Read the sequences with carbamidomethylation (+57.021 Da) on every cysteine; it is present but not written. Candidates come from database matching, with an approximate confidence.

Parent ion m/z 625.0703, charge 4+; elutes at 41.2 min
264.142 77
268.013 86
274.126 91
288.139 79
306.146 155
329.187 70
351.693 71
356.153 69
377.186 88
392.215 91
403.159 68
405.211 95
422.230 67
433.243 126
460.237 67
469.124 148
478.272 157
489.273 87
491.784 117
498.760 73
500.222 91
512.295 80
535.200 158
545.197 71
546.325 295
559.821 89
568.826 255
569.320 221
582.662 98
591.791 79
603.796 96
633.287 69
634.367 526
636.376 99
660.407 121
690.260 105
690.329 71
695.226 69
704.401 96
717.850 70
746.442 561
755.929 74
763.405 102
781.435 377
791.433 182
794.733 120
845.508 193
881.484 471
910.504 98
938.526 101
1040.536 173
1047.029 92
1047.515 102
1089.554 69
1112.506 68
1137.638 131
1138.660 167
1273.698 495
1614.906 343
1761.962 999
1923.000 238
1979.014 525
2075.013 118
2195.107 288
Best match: VGFTNGCFDLLHPGHVSLLSQAK
Match probability: 99%
Not ruled out: none close
Modified residues: only the fixed ones
Formula: C112H173N31O32S
Precursor mass error: -2.5 ppm
Matched intensity: 47%
Bond coverage: 11 of 22
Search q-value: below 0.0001
Protein: Bifunctional protein HldE (hldE, Q9A2C5)
Taxon: Caulobacter vibrioides
Neutral mass: 2496.252 Da
Order not shown by the fragments: V1-T4, G6-C7, D9-L11, P13-G14, S17-L18, S20-K23
Marked peaks:
306.146,GFT internal
329.187,y3-NH3
405.211,b4
433.243,y4
489.273,FDLL internal
491.784,y9^2
546.325,y5
559.821,y11-H2O^2
568.826,y11^2
746.442,y7
845.508,y8
881.484,y16^2
1047.029,y19^2
1273.698,y12
1614.906,y15
1761.962,y16
1979.014,y18
2075.013,y19-H2O

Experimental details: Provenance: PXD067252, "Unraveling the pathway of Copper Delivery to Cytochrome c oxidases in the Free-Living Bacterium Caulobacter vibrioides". The sample material stems from Caulobacter vibrioides NA1000. Digestion was done with trypsin. These spectra were measured on timsTOF Pro.